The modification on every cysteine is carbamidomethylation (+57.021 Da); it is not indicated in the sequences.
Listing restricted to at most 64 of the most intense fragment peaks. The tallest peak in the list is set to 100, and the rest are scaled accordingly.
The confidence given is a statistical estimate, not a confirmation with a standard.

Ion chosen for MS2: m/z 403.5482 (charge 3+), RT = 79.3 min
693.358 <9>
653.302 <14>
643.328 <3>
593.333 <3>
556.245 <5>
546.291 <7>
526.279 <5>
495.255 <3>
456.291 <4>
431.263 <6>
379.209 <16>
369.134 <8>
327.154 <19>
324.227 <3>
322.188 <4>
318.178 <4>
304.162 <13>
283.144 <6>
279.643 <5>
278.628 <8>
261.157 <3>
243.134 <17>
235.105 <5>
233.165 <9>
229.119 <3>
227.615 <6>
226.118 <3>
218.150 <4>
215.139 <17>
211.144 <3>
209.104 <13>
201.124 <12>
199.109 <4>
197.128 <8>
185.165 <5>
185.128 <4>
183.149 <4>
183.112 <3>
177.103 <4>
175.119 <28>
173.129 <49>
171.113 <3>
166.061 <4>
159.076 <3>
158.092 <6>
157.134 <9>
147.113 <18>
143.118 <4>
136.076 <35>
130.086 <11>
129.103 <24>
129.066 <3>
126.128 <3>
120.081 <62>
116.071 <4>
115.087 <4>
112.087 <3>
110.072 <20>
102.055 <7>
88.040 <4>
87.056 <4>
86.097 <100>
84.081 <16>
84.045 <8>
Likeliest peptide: SLLELPHDER 0.99
PTMs: none | Chemical formula: C52H85N15O18 | Calculated monoisotopic mass: 1207.6197 Da | Error: +2.5 ppm | Matched intensity: 43%
Fragment ions: 84.05 -> immonium E-H2O, 86.10 -> immonium L/I, 88.04 -> immonium D, 102.06 -> immonium E, 110.07 -> immonium H, 112.09 -> immonium R-NH3, 158.09 -> y1-NH3, 173.13 -> a2, 175.12 -> y1, 183.11 -> b2-H2O, 201.12 -> b2, 278.63 -> y4(2+), 304.16 -> y2, 327.15 -> y5(2+), 556.25 -> y4, 653.30 -> y5

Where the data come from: The study's record names Caenorhabditis elegans and Homo sapiens. Protease used: trypsin. For these measurements the instrument was Q Exactive HF and fragmentation was done by HCD.